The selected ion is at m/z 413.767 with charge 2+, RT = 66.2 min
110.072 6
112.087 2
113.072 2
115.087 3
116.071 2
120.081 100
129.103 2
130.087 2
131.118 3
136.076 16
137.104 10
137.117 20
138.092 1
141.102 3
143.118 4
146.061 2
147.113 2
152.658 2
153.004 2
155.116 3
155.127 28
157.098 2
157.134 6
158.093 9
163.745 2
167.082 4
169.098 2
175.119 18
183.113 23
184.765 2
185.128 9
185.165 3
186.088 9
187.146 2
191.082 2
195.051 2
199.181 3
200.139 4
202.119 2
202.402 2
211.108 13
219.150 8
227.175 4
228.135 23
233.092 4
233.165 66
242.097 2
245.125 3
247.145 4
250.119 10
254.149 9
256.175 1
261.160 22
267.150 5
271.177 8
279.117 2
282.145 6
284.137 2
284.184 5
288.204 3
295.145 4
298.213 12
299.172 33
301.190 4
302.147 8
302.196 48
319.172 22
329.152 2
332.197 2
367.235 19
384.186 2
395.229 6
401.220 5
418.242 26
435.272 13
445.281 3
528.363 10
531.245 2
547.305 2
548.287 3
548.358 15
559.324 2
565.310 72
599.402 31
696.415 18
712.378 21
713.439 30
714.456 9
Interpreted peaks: 120.081: immonium F; 302.196: y(2); 299.172: b(3); 599.402: y(5); 713.439: y(6); 155.127: y(1); 228.135: b(2); 137.117: y(1)-18; 696.415: y(6)-17; 211.108: b(2)-17; 298.213: int(AIL); 528.363: y(4); 271.177: a(3); 395.229: b(4)-17; 282.145: b(3)-17; 284.184: y(2)-18; 200.139: a(2); 445.281: int(AILF); 256.175: y(4)-17^2
Best candidate: LNAILFK(+8) (high, 98%)
Mods: a heavy SILAC label on K7
Chemical formula: C34[13C]6H67N7[15N]2O9
Intensity explained: 42%
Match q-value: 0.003
Protein match: Protein diaphanous homolog 1 (DIAPH1, O60610)
Species: Homo sapiens
Measured neutral mass: 825.519 Da

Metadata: Material from Homo sapiens was analysed. Quantitative proteomic characterization of stomach (gastric) cancer cell lines using a SILAC-labelled reference proteome as an internal standard. Several gastric cancer cell lines (SNU-1, SNU-5, SNU-16, MKN-45, MKN-74) were analysed with replicates and peptide fractionation. Sample conditions: strain: SNU-1; material: cells; health: stomach cancer; fraction: fraction 7. Enzymatic digestion was performed using trypsin. Note that the data were acquired on Q Exactive with HCD fragmentation.